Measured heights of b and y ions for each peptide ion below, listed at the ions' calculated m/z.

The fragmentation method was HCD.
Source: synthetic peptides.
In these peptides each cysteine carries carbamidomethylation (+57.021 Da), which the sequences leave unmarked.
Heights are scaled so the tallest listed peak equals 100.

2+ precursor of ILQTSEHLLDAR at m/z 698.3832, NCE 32
175.119 = 7% (y1), 227.175 = 18% (b2), 246.156 = 100% (y2)
355.234 = 9% (b3), 361.183 = 9% (y3), 362.709 = 3% (y6(2+))
456.282 = 2% (b4), 470.746 = 3% (y8(2+)), 474.267 = 12% (y4)
521.270 = 10% (y9(2+)), 543.314 = 1% (b5), 585.299 = 20% (y10(2+))
587.351 = 13% (y5), 641.841 = 27% (y11(2+)), 724.410 = 26% (y6)
809.415 = 8% (b7), 853.453 = 12% (y7), 922.499 = 8% (b8)
940.485 = 35% (y8), 1035.583 = 3% (b9), 1041.532 = 58% (y9)
1150.610 = 19% (b10), 1169.591 = 35% (y10), 1282.675 = 5% (y11)

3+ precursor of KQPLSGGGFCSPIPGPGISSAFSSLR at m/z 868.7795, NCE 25
175.119 = 1% (y1), 257.161 = 1% (b2), 288.203 = 1% (y2)
375.235 = 1% (y3), 462.267 = 1% (y4), 467.298 = 1% (b4)
516.750 = 1% (b10(2+)), 560.266 = 3% (b11(2+)), 561.301 = 14% (y11(2+))
589.812 = 2% (y12(2+)), 608.793 = 7% (b12(2+)), 638.338 = 100% (y13(2+))
665.335 = 6% (b13(2+)), 668.373 = 1% (b7), 680.373 = 1% (y6)
694.880 = 1% (y14(2+)), 713.861 = 1% (b14(2+)), 725.394 = 1% (b8)
742.372 = 1% (b15(2+)), 743.407 = 1% (y15(2+)), 767.405 = 3% (y7)
786.923 = 1% (y16(2+)), 819.409 = 1% (b17(2+)), 854.437 = 8% (y8)
872.462 = 1% (b9), 875.951 = 1% (b18(2+)), 967.521 = 1% (y9)
1024.542 = 1% (y10), 1032.493 = 2% (b10), 1119.525 = 5% (b11)
1121.595 = 4% (y11), 1174.589 = 1% (y24(2+)), 1178.616 = 2% (y12)
1275.669 = 23% (y13), 1329.662 = 24% (b13), 1388.753 = 1% (y14)
1483.736 = 1% (b15), 1485.806 = 1% (y15)

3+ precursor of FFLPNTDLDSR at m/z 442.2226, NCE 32
175.119 = 14% (y1), 245.635 = 1% (y4(2+)), 262.151 = 100% (y2)
295.144 = 32% (b2), 377.178 = 31% (y3), 408.228 = 4% (b3)
490.262 = 20% (y4), 505.281 = 1% (b4), 605.289 = 10% (y5)
706.337 = 1% (y6), 917.432 = 1% (y8)

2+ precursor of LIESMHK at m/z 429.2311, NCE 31
147.113 = 6% (y1), 227.175 = 22% (b2), 284.172 = 44% (y2)
316.147 = 1% (y5(2+)), 356.218 = 1% (b3), 372.689 = 6% (y6(2+))
415.212 = 9% (y3), 443.250 = 1% (b4), 502.244 = 29% (y4)
631.287 = 100% (y5), 744.371 = 40% (y6)

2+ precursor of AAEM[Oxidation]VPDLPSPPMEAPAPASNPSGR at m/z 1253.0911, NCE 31
143.081 = 13% (b2), 175.119 = 13% (y1), 232.140 = 7% (y2)
272.124 = 51% (b3), 416.225 = 53% (y4), 419.159 = 60% (b4)
518.228 = 35% (b5), 530.268 = 17% (y5), 617.300 = 18% (y6)
739.856 = 49% (y15(2+)), 785.390 = 68% (y8), 831.899 = 10% (y17(2+))
843.392 = 32% (b8), 856.427 = 7% (y9), 953.480 = 100% (y10)
994.481 = 25% (y20(2+)), 1024.517 = 61% (y11), 1027.476 = 6% (b10)
1153.560 = 9% (y12), 1221.582 = 7% (b12), 1284.600 = 5% (y13)
1381.653 = 12% (y14), 1478.706 = 53% (y15), 1565.738 = 10% (y16)
1662.790 = 96% (y17), 1775.875 = 9% (y18), 1987.954 = 29% (y20)

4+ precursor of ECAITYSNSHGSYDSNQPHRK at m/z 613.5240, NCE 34
147.113 = 15% (y1), 269.166 = 15% (y4(2+)), 290.081 = 28% (b2)
361.118 = 20% (b3), 433.733 = 25% (y7(2+)), 537.326 = 100% (y4)
571.928 = 29% (y15(3+)), 572.778 = 9% (y9(2+)), 626.282 = 43% (y16(3+))
644.805 = 40% (y11(2+)), 659.965 = 81% (y17(3+)), 665.384 = 12% (y5)
697.659 = 12% (y18(3+)), 713.335 = 35% (y12(2+)), 721.339 = 10% (y19(3+))
756.851 = 18% (y13(2+)), 813.872 = 20% (y14(2+)), 857.388 = 88% (y15(2+))
938.920 = 23% (y16(2+)), 989.444 = 54% (y17(2+))

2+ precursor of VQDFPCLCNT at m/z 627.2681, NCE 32
120.066 = 10% (y1), 228.134 = 58% (b2), 234.108 = 19% (y2)
343.161 = 100% (b3), 394.139 = 21% (y3), 490.230 = 18% (b4)
507.223 = 5% (y4), 587.282 = 5% (b5), 667.254 = 4% (y5)
764.307 = 44% (y6), 860.397 = 8% (b7), 911.375 = 2% (y7)
1020.428 = 2% (b8)